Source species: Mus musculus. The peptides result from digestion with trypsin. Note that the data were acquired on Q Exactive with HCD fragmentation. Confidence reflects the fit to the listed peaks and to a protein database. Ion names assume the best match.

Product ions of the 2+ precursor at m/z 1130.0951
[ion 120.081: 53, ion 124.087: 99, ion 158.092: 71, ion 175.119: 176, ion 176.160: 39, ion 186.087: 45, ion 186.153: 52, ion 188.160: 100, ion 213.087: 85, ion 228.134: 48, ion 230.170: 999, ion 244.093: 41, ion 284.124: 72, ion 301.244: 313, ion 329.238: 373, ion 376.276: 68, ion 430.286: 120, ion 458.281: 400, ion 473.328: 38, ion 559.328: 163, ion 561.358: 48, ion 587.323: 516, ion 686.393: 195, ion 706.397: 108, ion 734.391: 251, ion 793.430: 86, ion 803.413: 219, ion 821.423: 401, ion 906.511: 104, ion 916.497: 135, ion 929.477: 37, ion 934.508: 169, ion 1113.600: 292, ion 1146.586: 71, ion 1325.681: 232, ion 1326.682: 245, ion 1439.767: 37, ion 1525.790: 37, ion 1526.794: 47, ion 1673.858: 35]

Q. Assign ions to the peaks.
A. intact tag = 230.170, b3 = 587.323, b5 = 821.423, b2 = 458.281, b1 = 329.238, a1 = 301.244, y10 = 1113.600, b4 = 734.391, y12 13C = 1326.682, y12 = 1325.681, b5-H2O = 803.413, y6 = 686.393, y1 = 175.119, b6 = 934.508, a3 = 559.328, b6-H2O = 916.497, a2 = 430.286, a4 = 706.397, a6 = 906.511, a5 = 793.430, internal PD = 213.087, internal PDA = 284.124, y1-NH3 = 158.092, b8 = 1146.586, imm F = 120.081, internal LN = 228.134, y14 13C = 1526.794, internal GQ = 186.087, internal NE = 244.093, y8 = 929.477, y14 = 1525.790

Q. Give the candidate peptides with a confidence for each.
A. (tmt)-VEEFSLPDALNEGQVQVR (confidence 0.99)

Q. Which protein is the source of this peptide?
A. Prostaglandin reductase 2 (Ptgr2, Q8VDQ1), residues 25 to 42.